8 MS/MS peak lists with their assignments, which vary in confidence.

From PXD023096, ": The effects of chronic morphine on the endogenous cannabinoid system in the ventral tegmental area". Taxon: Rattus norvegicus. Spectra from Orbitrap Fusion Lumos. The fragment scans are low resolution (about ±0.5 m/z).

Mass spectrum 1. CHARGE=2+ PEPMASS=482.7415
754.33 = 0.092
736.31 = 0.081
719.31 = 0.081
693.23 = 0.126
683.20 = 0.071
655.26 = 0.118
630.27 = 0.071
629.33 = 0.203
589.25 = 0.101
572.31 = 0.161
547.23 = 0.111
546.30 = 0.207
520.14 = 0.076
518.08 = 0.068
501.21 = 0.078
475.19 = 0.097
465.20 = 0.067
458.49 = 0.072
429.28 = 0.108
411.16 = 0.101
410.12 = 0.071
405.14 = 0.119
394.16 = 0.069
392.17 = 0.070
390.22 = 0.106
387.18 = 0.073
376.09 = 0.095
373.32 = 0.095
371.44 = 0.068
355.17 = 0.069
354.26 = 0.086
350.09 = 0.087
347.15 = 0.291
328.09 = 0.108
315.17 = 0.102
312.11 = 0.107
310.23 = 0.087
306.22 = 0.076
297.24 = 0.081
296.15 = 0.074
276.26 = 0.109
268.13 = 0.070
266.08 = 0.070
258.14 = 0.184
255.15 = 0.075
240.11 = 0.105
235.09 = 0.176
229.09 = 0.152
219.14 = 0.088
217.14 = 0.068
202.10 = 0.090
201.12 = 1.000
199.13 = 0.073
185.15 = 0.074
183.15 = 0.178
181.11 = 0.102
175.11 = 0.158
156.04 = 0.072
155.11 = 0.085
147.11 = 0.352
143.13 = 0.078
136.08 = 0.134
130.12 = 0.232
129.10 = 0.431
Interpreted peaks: y1 +K (147.11); y6^2+ (354.26); b2 +KE (258.14); b3 +E (387.18); b4 +N (501.21); b5 +A (572.31); b6 +M[+15.9949] (719.31); y1-H2O (129.10); b2-H2O (240.11)
Interpretation: KEENAM[+15.9949]VK - 0.99

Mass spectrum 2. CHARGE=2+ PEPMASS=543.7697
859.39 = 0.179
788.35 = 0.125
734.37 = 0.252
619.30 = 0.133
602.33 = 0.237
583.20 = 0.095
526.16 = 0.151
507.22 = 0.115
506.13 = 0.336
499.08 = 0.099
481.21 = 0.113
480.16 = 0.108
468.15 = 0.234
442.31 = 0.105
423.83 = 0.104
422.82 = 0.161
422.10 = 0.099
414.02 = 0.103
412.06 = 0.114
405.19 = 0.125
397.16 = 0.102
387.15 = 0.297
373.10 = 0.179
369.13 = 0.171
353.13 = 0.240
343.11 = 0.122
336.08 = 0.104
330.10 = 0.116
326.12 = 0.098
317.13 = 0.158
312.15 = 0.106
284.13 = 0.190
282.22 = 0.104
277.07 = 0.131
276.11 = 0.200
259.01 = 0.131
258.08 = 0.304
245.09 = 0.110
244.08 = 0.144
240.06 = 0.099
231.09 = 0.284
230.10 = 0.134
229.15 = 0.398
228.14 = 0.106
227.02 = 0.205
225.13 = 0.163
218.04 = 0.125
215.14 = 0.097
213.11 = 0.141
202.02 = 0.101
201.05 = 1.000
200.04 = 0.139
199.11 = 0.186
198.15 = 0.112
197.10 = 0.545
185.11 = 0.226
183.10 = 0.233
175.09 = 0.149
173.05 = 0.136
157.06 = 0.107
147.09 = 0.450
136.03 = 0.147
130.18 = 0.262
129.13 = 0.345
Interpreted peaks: y1 +K (147.09); y2 +E (276.11); y3 +E (405.19); y4 +T (506.13); y5 +L (619.30); y6 +D (734.37); b2 +[-17.0265]-QL (225.13); b3 +Q (353.13); b4 +D (468.15); y1-H2O (129.13); y2-H2O (258.08); y3-H2O (387.15); b3-NH3 (336.08); a2 (197.10); y4 isotope (507.22)
Interpretation: [-17.0265]-QLQDLTEEK - 0.99

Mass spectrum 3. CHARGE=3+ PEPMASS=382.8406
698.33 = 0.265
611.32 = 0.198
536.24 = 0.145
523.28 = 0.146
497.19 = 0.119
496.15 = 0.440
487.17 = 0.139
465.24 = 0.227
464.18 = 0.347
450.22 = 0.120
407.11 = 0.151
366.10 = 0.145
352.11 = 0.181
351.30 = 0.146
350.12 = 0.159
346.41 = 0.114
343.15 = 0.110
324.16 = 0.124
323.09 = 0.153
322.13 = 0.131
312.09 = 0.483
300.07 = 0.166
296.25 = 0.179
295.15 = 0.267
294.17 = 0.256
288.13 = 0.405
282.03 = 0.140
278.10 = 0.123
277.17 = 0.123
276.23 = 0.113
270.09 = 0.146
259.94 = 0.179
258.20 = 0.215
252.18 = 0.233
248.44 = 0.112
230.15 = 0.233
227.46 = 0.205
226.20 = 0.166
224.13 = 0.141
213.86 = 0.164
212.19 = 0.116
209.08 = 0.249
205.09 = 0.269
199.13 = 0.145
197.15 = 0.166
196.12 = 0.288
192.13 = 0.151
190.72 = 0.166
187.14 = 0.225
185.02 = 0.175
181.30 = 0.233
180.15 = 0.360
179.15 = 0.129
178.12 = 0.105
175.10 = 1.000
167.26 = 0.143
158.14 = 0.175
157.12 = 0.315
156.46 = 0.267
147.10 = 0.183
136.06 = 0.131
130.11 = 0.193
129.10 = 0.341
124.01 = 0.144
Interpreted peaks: y1 +R (175.10); y2 +H (312.09); y4 +LA (496.15); y5 +D (611.32); y6 +S (698.33); b2 +M[+15.9949]G (205.09); b3 +M[+15.9949] (352.11); b5 +PS (536.24); y1-H2O (157.12); y2-H2O (294.17); y2-NH3 (295.15); y4 isotope (497.19)
Interpretation: M[+15.9949]GM[+15.9949]PSDLAHR - 0.99

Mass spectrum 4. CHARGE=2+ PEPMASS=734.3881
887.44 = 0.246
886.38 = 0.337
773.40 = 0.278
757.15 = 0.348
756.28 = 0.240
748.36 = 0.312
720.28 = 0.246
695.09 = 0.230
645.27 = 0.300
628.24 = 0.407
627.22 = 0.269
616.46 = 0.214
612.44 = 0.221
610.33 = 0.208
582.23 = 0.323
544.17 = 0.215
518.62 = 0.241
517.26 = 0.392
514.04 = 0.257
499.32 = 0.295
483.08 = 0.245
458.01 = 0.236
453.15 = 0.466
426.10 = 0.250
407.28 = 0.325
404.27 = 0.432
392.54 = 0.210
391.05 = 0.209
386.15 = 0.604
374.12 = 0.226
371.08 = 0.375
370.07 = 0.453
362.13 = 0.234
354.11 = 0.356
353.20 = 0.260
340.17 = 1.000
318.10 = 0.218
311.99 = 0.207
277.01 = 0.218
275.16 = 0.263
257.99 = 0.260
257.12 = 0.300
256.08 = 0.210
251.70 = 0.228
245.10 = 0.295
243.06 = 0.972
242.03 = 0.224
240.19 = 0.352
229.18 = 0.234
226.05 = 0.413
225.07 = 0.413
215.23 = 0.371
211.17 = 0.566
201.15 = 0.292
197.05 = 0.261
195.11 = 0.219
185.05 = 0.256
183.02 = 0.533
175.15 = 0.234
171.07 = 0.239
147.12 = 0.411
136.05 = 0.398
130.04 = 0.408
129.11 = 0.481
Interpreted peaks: y1 +K (147.12); y2 +Q (275.16); y3 +E (404.27); y4 +I (517.26); y5 +Q (645.27); y6 +Q (773.40); y7 +L (886.38); b2 +[-17.0265]-QV (211.17); b3 +E (340.17); b4 +L (453.15); b5 +E (582.23); y1-H2O (129.11); y2-H2O (257.12); a2 (183.02); a3 (311.99); y4-H2O or y8-H2O^2+ (499.32); y7 isotope (887.44)
Interpretation: [-17.0265]-QVELELQQIEQK - 0.99

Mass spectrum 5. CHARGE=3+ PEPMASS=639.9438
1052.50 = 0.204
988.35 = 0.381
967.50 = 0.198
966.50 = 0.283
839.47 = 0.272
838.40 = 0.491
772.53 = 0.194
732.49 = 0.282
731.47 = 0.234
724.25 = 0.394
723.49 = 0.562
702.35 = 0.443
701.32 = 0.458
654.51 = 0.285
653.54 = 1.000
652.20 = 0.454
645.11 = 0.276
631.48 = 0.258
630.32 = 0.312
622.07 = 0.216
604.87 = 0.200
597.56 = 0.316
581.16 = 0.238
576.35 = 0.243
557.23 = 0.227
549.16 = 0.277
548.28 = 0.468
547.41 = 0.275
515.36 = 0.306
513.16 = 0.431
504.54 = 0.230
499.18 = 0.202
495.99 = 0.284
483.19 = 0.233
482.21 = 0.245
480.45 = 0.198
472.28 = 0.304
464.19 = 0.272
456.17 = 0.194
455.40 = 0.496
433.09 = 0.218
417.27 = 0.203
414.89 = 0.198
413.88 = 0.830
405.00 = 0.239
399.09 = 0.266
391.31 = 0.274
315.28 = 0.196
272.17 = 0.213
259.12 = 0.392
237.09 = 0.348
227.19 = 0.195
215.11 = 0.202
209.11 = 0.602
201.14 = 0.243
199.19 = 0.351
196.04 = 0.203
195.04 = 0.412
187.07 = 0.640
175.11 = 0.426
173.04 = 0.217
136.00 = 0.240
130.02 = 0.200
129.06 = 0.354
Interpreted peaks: y1 +R (175.11); y4 +PVT (472.28); y7^2+ +PTR (413.88); y8^2+ +T[+79.9663] (504.54); y10^2+ +AD (597.56); y11-H3PO4^2+ (604.87); b4-H3PO4 (417.27); b2-H2O or y2-NH3 (259.12); y14^3+ or y10-H3PO4^2+ (548.28); y12-H3PO4^2+ or y11^2+ (653.54); b13-H3PO4^2+ or b12^2+ (723.49); b13^2+ or y14-H3PO4^2+ (772.53)
Interpretation: EM[+15.9949]GT[+79.9663]PLADT[+79.9663]PTRPVTR - 0.98

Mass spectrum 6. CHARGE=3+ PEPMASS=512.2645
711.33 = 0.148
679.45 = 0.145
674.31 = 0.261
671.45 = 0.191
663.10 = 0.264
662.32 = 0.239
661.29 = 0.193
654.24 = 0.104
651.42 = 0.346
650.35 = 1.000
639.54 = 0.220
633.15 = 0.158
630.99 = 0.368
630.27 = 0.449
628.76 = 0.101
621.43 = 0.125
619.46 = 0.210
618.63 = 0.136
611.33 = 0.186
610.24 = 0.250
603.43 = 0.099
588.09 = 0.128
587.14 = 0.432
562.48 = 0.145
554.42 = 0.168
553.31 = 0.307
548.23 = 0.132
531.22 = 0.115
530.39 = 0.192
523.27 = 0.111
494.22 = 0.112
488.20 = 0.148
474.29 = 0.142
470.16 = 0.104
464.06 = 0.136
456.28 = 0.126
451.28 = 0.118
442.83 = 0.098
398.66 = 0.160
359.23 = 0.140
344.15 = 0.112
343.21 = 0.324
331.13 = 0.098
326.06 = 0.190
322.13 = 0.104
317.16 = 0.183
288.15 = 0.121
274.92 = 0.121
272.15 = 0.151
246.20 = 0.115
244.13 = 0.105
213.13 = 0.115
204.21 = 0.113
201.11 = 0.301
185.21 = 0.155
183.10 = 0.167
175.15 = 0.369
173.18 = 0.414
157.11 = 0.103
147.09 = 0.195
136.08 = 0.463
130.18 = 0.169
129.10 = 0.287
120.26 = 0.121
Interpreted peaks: y1 +R (175.15); y2 +A (246.20); y3 +P (343.21); y4 +L (456.28); y5 +P (553.31); y6 +P (650.35); y12^2+ (711.33); b2 +LS (201.11); y1-H2O (157.11); b2-H2O (183.10); b8-H3PO4^2+ (442.83); a2 (173.18); y6 isotope (651.42)
Interpretation: LSLSRM[+15.9949]T[+79.9663]PPLPAR - 0.80; LSLS[+79.9663]RM[+15.9949]TPPLPAR - 0.15
Positional isomers that this scan does not fully resolve.

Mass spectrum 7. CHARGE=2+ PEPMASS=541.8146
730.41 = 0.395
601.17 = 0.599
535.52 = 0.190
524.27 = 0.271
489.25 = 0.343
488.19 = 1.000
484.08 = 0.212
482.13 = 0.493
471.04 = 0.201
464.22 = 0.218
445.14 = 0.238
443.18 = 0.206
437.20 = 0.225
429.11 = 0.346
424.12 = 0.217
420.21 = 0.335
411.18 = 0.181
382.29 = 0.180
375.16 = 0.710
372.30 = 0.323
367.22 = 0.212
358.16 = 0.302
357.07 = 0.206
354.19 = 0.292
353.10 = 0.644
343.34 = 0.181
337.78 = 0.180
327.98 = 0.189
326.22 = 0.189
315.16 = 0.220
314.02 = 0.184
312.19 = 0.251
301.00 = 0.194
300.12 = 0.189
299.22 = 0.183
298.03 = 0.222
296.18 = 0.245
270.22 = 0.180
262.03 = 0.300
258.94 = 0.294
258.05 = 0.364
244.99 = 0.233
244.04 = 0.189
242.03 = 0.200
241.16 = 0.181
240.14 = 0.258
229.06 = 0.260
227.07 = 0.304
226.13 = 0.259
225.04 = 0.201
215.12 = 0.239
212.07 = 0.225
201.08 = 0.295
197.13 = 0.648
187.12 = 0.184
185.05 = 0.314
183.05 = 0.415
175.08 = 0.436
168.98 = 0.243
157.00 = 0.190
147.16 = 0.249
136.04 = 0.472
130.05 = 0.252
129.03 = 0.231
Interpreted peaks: y1 +R (175.08); y2 +S (262.03); y3 +I (375.16); y4 +I (488.19); y5 +L (601.17); y6 +E (730.41); b2 +[-17.0265]-QI (225.04); b3 +Q (353.10); b4 +E (482.13); y1-H2O (157.00); y2-H2O (244.04); b4-H2O (464.22); a2 (197.13); y4 isotope (489.25)
Interpretation: [-17.0265]-QIQELIISR - 0.99

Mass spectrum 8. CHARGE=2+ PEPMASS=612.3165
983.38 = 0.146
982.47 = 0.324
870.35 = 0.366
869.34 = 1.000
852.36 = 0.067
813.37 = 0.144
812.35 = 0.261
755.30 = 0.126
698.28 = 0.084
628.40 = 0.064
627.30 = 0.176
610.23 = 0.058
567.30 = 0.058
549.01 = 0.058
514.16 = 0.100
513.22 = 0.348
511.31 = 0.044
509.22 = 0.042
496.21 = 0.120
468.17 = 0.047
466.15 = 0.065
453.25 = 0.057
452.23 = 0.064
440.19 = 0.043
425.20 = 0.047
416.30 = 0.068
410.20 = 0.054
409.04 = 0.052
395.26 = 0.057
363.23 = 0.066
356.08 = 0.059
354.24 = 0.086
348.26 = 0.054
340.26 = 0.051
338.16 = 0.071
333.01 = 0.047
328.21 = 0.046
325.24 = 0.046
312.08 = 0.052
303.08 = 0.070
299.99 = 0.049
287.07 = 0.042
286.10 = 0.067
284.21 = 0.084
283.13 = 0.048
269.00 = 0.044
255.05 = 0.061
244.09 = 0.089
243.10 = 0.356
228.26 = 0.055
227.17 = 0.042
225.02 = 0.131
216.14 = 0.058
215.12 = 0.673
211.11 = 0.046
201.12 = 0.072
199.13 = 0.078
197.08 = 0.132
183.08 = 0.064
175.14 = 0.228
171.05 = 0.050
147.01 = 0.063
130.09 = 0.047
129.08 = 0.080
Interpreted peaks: y1 +R (175.14); y5 (627.30); y6 +A (698.28); y7 +G (755.30); y8 +N (869.34); y9 +I (982.47); y5-NH3 (610.23); y8-NH3 (852.36); b2-NH3 (225.02); b3-NH3 (338.16); b5-NH3 (509.22); y5 isotope (628.40); y8 isotope (870.35); y9 isotope (983.38)
Interpretation: KLINGAGTM[+15.9949]M[+15.9949]R - 0.99